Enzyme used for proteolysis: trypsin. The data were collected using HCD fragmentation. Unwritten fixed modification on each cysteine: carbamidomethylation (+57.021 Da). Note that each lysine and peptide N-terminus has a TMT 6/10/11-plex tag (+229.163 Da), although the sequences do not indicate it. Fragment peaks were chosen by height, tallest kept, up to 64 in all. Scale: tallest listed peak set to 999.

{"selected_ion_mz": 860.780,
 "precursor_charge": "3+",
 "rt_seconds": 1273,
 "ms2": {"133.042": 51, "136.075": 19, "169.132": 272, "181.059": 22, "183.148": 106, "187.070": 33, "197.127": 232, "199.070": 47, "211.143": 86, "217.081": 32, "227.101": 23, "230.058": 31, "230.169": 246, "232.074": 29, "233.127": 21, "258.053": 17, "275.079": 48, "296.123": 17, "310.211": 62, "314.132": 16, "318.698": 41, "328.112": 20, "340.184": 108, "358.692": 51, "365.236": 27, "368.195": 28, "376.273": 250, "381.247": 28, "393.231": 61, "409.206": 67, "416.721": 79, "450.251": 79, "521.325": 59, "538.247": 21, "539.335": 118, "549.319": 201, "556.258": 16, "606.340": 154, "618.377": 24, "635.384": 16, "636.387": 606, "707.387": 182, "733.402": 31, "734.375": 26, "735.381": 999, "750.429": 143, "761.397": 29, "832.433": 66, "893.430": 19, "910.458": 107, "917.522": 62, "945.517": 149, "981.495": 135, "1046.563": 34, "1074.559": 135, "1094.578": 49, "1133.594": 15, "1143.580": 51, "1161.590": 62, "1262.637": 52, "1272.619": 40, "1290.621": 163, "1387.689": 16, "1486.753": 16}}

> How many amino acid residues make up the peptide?
Length: 19 residues.

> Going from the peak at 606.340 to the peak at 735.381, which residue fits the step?
The gap amounts to 129.041; the matching residue is glutamate (E) at residue mass 129.043.

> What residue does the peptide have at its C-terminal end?
K, that is, lysine.

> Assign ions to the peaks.
735.381,b(5)
636.387,y(3)
169.132,int(PV-CO)
376.273,y(1)
230.169,whole tag
197.127,int(PV)
549.319,b(3)
707.387,a(5)
1290.621,b(10)
606.340,b(4)
945.517,b(7)
750.429,y(4)
1074.559,b(8)
981.495,y(6)
539.335,y(2)
340.184,int(EPL)
910.458,y(5)
183.148,int(PL-CO)
211.143,int(PL)
450.251,b(2)
832.433,b(6)
917.522,a(7)
310.211,int(PVI)
1161.590,b(9)
393.231,b(1)
521.325,a(3)
1262.637,a(10)
1143.580,b(9)-H2O
133.042,C(cam) immonium
1094.578,y(7)
275.079,int(CN)
199.070,int(ES-H2O)
318.698,y(3)²⁺
1272.619,b(10)-H2O
1046.563,a(8)
187.070,int(GE)
217.081,int(ES)
733.402,y(4)-NH3
232.074,int(AC)
381.247,int(PVIA)
365.236,a(1)
618.377,y(3)-H2O
227.101,int(EP)
893.430,y(5)-NH3
136.075,Y immonium
296.123,int(SEP-H2O)
314.132,int(SEP)
1387.689,b(11)
1486.753,b(12)
556.258,int(PLESE)
1133.594,a(9)

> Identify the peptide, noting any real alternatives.
1) YGVGEPLESEPVIACNPYK (very strong)

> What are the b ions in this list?
b1, b2, b3, b4, b5, b6, b7, b8, b9, b10, b11 and b12.